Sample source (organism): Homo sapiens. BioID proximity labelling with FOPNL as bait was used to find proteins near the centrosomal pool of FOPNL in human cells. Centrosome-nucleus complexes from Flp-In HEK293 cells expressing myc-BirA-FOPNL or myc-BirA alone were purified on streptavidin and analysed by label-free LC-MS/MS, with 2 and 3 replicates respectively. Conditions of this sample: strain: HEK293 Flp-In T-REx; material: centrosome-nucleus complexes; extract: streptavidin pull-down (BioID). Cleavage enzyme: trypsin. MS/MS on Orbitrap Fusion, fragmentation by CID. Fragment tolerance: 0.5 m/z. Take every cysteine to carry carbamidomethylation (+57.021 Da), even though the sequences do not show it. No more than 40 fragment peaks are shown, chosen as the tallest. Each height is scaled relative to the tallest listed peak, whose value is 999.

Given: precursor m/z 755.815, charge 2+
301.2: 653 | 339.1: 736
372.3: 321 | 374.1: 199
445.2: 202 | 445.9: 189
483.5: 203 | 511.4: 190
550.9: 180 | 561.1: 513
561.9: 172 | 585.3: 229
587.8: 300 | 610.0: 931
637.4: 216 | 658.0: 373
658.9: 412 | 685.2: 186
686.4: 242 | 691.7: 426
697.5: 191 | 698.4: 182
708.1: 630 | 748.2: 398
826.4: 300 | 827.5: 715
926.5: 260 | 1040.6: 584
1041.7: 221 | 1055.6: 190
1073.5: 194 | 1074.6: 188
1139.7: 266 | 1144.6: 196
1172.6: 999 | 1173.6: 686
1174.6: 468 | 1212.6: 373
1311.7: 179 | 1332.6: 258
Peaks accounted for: y2 at 339.1 | y5 at 685.2 | b5 at 511.4 | b6 at 697.5 | b7 at 826.4 | b9 at 1073.5 | b10 at 1172.6 | b11 at 1332.6 | b9-H2O at 1055.6 | y9 or a10 at 1144.6 | b10 iso1 at 1173.6
Ranking:
#1 RPIGSWECSVCC: 99%
PTMs: only the fixed ones; Elemental formula: C61H95N19O20S3; Theoretical neutral mass: 1509.6163 Da; Intensity explained: 29%; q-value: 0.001; Measured neutral mass: 1509.615 Da; Termini: one end was not made by the enzyme; Order taken from the database: R1-S5, C8-S9